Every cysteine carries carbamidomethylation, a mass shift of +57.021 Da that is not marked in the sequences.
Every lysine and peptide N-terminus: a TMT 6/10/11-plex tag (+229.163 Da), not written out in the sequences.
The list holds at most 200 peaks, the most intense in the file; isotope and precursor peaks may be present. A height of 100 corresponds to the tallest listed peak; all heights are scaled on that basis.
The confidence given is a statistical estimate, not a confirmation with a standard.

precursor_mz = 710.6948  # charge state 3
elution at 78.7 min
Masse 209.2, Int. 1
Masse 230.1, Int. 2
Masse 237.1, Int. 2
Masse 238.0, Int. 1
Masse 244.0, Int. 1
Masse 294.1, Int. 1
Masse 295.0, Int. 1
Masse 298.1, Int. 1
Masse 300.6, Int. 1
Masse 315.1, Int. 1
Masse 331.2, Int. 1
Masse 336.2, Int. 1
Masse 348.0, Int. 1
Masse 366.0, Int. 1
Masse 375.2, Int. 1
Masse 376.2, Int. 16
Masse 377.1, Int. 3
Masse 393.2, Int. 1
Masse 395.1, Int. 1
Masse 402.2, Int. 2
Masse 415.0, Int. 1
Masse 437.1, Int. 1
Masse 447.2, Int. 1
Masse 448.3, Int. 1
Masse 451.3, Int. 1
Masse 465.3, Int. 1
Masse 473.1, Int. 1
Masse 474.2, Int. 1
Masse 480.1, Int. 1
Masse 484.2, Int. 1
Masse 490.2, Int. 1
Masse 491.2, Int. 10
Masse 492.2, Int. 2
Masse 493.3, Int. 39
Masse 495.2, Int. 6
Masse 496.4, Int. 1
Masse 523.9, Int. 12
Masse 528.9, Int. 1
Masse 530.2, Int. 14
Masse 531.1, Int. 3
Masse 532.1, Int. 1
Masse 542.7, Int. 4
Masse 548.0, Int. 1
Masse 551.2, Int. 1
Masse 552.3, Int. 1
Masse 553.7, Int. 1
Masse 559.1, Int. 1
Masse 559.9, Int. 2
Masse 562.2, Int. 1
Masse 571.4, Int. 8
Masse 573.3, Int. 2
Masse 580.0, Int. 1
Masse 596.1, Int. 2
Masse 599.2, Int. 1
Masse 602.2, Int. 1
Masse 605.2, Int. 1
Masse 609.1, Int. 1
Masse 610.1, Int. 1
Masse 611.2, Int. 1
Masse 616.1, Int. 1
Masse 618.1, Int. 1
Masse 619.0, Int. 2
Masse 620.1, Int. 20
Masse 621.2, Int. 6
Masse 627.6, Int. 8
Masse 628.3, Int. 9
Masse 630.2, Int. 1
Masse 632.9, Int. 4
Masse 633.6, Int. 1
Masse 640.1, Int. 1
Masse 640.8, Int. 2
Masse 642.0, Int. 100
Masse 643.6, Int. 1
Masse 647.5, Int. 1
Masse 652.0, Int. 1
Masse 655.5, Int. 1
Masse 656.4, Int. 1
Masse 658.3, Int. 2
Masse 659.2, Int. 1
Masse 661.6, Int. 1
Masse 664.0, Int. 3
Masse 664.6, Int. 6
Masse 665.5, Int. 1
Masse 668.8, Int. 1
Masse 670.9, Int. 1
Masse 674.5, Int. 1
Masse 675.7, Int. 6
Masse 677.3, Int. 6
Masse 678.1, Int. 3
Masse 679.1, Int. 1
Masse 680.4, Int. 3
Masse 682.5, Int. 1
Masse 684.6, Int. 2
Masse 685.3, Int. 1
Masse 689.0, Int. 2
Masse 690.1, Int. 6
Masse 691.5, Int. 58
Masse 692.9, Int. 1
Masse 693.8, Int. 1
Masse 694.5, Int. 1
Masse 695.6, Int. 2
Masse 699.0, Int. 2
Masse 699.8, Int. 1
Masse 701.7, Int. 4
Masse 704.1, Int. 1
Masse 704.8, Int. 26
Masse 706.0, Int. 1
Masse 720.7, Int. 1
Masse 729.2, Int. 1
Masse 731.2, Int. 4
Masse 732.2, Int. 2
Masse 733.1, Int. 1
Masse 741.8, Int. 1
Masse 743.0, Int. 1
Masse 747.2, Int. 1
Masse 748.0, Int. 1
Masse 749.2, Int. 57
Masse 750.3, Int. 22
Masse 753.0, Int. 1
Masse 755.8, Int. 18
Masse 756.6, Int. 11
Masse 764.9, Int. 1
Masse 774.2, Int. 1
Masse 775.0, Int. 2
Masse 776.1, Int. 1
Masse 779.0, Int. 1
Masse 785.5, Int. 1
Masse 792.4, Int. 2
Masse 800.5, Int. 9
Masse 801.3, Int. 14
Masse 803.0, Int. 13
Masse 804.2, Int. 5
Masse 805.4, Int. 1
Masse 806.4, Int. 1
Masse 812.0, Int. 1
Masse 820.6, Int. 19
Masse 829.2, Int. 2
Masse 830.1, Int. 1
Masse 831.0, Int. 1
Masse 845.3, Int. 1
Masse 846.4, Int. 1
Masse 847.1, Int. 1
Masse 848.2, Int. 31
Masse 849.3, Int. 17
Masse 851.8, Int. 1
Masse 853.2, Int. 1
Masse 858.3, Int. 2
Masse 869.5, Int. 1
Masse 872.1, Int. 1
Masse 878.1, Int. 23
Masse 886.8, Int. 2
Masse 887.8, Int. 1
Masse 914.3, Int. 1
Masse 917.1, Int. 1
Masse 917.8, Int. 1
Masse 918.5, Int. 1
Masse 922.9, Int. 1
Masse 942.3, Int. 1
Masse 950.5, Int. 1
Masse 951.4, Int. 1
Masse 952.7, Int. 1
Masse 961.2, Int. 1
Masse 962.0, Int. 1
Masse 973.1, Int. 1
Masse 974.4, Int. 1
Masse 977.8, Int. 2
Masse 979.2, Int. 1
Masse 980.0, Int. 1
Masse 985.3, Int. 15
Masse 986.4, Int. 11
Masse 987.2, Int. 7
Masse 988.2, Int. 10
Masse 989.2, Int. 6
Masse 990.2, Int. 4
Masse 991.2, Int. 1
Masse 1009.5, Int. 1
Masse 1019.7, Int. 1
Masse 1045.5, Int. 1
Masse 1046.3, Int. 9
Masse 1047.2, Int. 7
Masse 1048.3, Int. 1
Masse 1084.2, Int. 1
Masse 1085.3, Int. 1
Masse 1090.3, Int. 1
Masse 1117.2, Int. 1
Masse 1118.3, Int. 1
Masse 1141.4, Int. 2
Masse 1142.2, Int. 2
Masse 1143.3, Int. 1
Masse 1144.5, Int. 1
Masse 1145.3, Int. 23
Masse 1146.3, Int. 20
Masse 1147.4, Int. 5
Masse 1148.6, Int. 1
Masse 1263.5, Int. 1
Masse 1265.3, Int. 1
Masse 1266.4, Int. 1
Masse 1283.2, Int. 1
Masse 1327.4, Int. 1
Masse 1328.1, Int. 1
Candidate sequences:
1) GQDCIWGVHVEEDK, probability 99%
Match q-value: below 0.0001; Protein match: Seizure protein 6 (Sez6, Q7TSK2); Location: 613-626; Observed mass: 2129.063 Da
Fragment annotation:
376.2: y(1)
491.2: y(2)
620.1: y(3)
749.2: y(4)
848.2: y(5)
985.3: y(6)
493.3: y(6)++
542.7: y(7)++
571.4: y(8)++
664.0: y(9)++
801.3: y(11)++
530.2: b(3)
690.1: b(4)
803.0: b(5)
1046.3: b(7)
523.9: b(7)++
1145.3: b(8)
573.3: b(8)++
642.0: b(9)++
691.5: b(10)++
755.8: b(11)++
820.6: b(12)++
878.1: b(13)++
731.2: y(4)-H2O
704.8: prec-H2O+++
377.1: y(1) M+1
492.2: y(2) M+1
531.1: b(3) M+1
621.2: y(3) M+1
732.2: y(4)-H2O M+1
750.3: y(4) M+1
804.2: b(5) M+1
849.3: y(5) M+1
986.4: y(6) M+1
1047.2: b(7) M+1
1146.3: b(8) M+1

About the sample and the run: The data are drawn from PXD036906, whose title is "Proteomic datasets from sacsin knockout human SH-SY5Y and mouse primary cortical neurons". Species: Mus musculus. Protease: trypsin. Dissociation method: CID. Fragment m/z values are accurate only to about 0.5.